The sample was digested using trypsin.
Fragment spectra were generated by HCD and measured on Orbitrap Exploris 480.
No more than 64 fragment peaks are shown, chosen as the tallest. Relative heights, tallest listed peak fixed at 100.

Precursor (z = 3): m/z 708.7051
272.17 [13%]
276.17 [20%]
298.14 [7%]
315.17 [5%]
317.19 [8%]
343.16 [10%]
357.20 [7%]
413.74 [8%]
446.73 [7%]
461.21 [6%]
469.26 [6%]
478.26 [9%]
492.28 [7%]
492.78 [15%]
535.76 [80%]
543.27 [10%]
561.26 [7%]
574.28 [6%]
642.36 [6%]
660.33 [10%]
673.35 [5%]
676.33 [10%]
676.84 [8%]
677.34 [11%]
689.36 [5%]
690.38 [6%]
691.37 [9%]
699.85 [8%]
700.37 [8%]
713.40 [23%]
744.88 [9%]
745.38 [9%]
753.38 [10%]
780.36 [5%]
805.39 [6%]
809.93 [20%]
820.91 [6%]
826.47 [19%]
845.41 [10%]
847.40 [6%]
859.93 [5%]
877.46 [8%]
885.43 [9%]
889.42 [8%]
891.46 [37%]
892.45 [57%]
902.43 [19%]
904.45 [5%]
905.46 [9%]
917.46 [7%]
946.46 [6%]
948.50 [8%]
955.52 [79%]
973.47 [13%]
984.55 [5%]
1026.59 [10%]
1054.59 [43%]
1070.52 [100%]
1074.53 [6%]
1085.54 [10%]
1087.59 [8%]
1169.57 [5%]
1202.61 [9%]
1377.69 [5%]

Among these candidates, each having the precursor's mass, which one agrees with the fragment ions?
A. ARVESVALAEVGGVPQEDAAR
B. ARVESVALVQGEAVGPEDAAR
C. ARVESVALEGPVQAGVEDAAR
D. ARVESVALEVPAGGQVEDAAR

Which one? D, ARVESVALEVPAGGQVEDAAR. For the b and y ions, the match counts are 9 for A, 9 for B, 12 for C and 18 for D.

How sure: 0.99
Peak assignments: 317.19 y3, 561.26 y5, 660.33 y6, 845.41 y8, 902.43 y9, 973.47 y10, 1070.52 y11, 535.76 y11^2, 1169.57 y12, 642.36 b6, 713.40 b7, 357.20 b7^2, 826.47 b8, 413.74 b8^2, 955.52 b9, 478.26 b9^2, 1054.59 b10, 904.45 b18^2, 469.26 b9-H2O^2, 1026.59 a10